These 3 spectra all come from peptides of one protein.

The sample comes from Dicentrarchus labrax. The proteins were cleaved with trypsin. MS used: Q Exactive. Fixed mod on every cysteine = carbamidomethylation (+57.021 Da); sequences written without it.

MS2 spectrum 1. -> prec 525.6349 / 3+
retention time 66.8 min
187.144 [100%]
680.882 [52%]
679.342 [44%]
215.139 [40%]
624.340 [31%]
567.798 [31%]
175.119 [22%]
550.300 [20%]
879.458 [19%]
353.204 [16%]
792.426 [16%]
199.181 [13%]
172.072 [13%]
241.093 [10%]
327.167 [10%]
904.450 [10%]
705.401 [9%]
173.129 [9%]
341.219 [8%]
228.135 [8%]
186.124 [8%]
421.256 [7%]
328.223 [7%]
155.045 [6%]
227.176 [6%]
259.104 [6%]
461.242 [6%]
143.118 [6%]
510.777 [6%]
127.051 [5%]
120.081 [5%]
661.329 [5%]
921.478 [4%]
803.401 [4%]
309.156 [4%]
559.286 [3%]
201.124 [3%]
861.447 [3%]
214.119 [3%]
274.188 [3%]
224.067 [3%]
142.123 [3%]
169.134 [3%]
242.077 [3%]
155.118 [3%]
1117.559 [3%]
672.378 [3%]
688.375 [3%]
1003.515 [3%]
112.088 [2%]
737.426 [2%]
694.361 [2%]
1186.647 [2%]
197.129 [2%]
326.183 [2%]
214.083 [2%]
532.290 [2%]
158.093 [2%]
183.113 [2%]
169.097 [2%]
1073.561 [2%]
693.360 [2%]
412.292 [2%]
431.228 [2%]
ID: TLLLNVTDSSSIRR (confidence 99%)
Labelled peaks:
112.088: immonium R-NH3
158.093: y1-NH3
173.129: internal VT-CO
175.119: y1
183.113: internal VT-H2O
186.124: internal NV-CO
187.144: a2
197.129: b2-H2O
199.181: internal LL-CO
201.124: internal VT
214.119: internal NV
215.139: b2
227.176: internal LL
228.135: internal LN
328.223: b3
341.219: internal LLN
353.204: y6²⁺
461.242: y8²⁺
510.777: y9²⁺
559.286: y10-NH3²⁺
567.798: y10²⁺
624.340: y11²⁺
680.882: y12²⁺
688.375: y6-NH3
705.401: y6
737.426: y13²⁺
803.401: y7-NH3
904.450: y8-NH3
921.478: y8
1003.515: y9-NH3
1117.559: y10-NH3

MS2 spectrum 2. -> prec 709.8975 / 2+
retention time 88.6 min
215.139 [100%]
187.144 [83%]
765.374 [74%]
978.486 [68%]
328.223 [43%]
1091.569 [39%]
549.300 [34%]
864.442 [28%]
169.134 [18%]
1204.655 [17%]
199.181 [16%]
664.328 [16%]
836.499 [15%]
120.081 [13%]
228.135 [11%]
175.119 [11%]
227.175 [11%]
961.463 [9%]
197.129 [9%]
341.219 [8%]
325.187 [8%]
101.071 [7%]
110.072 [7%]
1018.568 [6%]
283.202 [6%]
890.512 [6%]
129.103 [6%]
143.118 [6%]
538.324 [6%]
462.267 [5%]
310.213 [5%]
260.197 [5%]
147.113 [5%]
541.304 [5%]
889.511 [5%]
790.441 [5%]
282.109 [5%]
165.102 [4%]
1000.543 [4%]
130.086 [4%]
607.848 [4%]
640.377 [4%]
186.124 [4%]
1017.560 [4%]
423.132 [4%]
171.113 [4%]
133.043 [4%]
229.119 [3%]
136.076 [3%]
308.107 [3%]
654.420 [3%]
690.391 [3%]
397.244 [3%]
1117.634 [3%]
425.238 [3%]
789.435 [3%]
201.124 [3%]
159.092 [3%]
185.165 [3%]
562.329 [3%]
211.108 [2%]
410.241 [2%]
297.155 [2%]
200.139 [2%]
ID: TLLLNVTDSSSIR (confidence 99%)
Labelled peaks:
175.119: y1
187.144: a2
197.129: b2-H2O
199.181: internal LL-CO
200.139: internal LN-CO
201.124: internal VT
215.139: b2
227.175: internal LL
228.135: internal LN
310.213: b3-H2O
328.223: b3
341.219: internal LLN
462.267: y4
538.324: b5-NH3
549.300: y5
654.420: b6
664.328: y6
765.374: y7
864.442: y8
961.463: y9-NH3
978.486: y9
1091.569: y10
1204.655: y11

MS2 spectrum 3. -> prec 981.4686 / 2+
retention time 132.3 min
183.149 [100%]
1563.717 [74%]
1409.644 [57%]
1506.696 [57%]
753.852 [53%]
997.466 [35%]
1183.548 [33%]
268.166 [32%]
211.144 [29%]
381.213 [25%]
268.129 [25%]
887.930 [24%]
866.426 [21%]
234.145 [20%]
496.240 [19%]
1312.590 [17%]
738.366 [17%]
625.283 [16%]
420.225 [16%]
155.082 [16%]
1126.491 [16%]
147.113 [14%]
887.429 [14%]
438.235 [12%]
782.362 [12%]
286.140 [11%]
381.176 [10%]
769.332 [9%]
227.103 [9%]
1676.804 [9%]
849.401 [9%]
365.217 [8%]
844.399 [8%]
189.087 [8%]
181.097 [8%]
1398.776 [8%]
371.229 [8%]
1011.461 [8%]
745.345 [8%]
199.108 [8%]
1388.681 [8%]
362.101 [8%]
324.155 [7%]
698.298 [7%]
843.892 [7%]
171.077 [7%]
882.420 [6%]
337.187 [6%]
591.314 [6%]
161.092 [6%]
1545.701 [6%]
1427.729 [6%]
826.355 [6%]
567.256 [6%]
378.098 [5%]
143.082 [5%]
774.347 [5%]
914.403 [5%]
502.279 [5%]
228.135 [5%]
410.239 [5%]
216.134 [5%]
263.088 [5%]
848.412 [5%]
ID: STPIGPPEWMQLEDFSK (confidence 99%)
Labelled peaks:
147.113: y1
155.082: internal GP
161.092: a2
171.077: b2-H2O
181.097: internal TP-H2O
183.149: internal PI-CO
189.087: b2
199.108: internal TP
211.144: internal PI
216.134: y2-H2O
227.103: internal PE
234.145: y2
268.129: b3-H2O
268.166: internal PIG
286.140: b3
324.155: internal PPE
365.217: internal PIGP
381.176: internal GPPE
381.213: y3
438.235: b5-H2O
496.240: y4
591.314: internal PIGPPE
625.283: y5
738.366: y6
753.852: y12²⁺
769.332: internal PPEWMQ
782.362: y13²⁺
848.412: y7-H2O
849.401: y7-NH3
866.426: y7
887.429: y15²⁺
887.930: y15²⁺+i
997.466: y8
1183.548: y9
1312.590: y10
1409.644: y11
1506.696: y12
1545.701: y13-H2O
1563.717: y13
1676.804: y14

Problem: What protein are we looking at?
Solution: Retinol dehydrogenase 1 (rdh1, A0A8C4IL34).

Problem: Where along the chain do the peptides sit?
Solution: TLLLNVTDSSSIR (129-141), TLLLNVTDSSSIRR (129-142), STPIGPPEWMQLEDFSK (166-182).

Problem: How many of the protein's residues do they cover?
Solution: Covered: 31 of 363 residues = 9%.